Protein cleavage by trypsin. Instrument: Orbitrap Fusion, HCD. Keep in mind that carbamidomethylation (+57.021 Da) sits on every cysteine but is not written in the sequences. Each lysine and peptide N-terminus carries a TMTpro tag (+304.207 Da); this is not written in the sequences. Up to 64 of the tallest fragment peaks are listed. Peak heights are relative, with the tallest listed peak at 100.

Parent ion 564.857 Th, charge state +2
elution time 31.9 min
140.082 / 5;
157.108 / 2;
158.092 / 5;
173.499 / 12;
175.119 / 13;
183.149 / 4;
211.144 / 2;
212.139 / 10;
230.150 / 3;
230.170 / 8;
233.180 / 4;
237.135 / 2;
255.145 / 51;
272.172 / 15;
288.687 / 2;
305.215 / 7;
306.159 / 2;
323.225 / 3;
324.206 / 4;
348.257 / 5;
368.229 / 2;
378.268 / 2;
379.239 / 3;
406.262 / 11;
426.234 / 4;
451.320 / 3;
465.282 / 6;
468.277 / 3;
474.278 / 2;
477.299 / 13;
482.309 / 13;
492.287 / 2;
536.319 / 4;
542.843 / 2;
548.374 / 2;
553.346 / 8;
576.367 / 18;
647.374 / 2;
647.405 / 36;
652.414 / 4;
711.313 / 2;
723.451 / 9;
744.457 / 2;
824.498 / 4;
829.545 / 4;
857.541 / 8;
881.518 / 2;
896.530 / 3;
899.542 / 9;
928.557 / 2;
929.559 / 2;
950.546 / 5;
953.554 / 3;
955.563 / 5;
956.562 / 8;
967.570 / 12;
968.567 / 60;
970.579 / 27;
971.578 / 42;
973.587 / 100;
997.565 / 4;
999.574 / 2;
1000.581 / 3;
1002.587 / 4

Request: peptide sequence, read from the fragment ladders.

Charge 2+ and m/z 564.857 put the neutral mass of the precursor at 1127.699 Da.

Series: y; read from: C-terminus; start: water plus a proton (19.018):
y1 175.119: +156.101 = R
y2 272.172: +97.053 = P
y4 482.309: +210.137 = tentatively L/I + P, order unknown
y5 553.346: +71.037 = A
y6 652.414: +99.068 = V
y7 723.451: +71.037 = A
Step from the final y ion to the whole peptide (MH+): 405.26 = T with the terminal +304.21

b ladder, starting at 1.007 for a proton, read from the N-terminus:
b1 406.262: +405.255 = T with the terminal +304.21
b2 477.299: +71.037 = A
b3 576.367: +99.068 = V
b4 647.405: +71.038 = A
b5 744.457: +97.052 = P
b6 857.541: +113.084 = L/I
What is left from the last b ion to MH+ less water: 253.16 = tentatively P + R, order unknown

The match is TAVAPLPR (calculated mass 1127.699 Da). Caveat: nothing in these steps tells L from I.

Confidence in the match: 0.99
Peak identities: {"y2-NH3": 255.15, "b4": 647.41, "b3": 576.37, "y2": 272.17, "b2": 477.30, "y4": 482.31, "y1": 175.12, "b1": 406.26, "y7": 723.45, "y5": 553.35, "b6": 857.54, "intact tag": 305.22, "y4-NH3": 465.28, "y1-NH3": 158.09, "a6": 829.55, "y5-NH3": 536.32, "y6": 652.41, "y1-H2O": 157.11, "a3": 548.37, "b5": 744.46, "a1": 378.27, "y3-NH3": 368.23}